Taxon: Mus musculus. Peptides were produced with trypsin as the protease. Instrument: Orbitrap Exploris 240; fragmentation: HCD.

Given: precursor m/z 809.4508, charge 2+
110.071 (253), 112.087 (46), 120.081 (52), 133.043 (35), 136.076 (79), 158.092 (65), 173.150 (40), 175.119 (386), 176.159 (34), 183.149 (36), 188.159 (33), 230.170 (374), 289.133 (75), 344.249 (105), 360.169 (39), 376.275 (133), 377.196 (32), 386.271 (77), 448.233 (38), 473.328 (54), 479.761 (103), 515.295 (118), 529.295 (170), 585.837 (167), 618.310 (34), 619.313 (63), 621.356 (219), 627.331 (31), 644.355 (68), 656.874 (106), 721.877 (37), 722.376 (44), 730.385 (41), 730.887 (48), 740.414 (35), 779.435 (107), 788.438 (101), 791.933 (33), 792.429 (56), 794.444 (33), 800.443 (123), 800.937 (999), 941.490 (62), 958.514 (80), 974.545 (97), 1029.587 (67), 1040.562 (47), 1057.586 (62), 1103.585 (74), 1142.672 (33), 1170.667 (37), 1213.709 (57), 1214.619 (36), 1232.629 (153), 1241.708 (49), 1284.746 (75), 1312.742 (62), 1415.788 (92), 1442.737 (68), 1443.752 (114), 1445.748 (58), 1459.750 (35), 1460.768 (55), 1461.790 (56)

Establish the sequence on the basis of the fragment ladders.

The precursor, m/z 809.4508 with charge state 2+, has neutral mass 1616.887 Da.

y ladder as read from the C-terminus, with water plus a proton (19.018) as the base:
y1 175.119: +156.101 = R
y3 377.196: +202.077 = a gap that may be A + M, or D + S, or T + T (this step gives no order)
y4 448.233: +71.037 = A
y? 974.545: +526.312 = an unresolved gap
y? 1103.585: +129.040 = E
y? 1232.629: +129.044 = E
Gap from the last y ion to MH+: 385.27 = R with the terminal +229.16

From the N-terminus, the b series, with one proton (1.007) as its origin:
b1 386.271: +385.264 = R with the terminal +229.16
b3 644.355: +258.084 = tentatively E + E
b? 958.514: +314.159 = an unresolved gap
b? 1057.586: +99.072 = V
b? 1170.667: +113.081 = L/I
b? 1241.708: +71.041 = A
b? 1312.742: +71.034 = A
Taking water and the last b ion from MH+ leaves 287.14 = a gap that may be M + R, or T + W (this step gives no order)

Between the cleavages of b 1312.742 and y 175.119, by the precursor mass: 131.04 = M

Reading, N- to C-terminus: [+229.1629]-REE<gap 314.159>VLAAMR (unresolved stretches are given as masses). Any L could be I.

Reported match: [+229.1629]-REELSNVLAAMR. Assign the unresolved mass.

LSN weighs 314.159, for the gap of 314.159.
Calculated mass 1616.887 Da; observed 1616.887 Da.

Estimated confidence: 0.99
Peak labels: 800.937 (prec-NH3++), 175.119 (y1), 230.170 (tag ion), 621.356 (b9++), 529.295 (b7++), 585.837 (b8++), 1232.629 (y11), 800.443 (prec-H2O++), 656.874 (b10++), 479.761 (b6++), 974.545 (y9), 958.514 (b6), 386.271 (b1), 289.133 (y2-NH3), 1284.746 (a10), 1103.585 (y10), 644.355 (b3), 1029.587 (a7), 158.092 (y1-NH3), 941.490 (b6-NH3), 1057.586 (b7), 1312.742 (b10), 1213.709 (a9), 1241.708 (b9), 1040.562 (b7-NH3), 112.087 (imm. R-NH3), 360.169 (y3-NH3), 448.233 (y4), 1170.667 (b8), 1214.619 (y11-H2O), 740.414 (b4-NH3), 1142.672 (a8), 377.196 (y3), 627.331 (b3-NH3)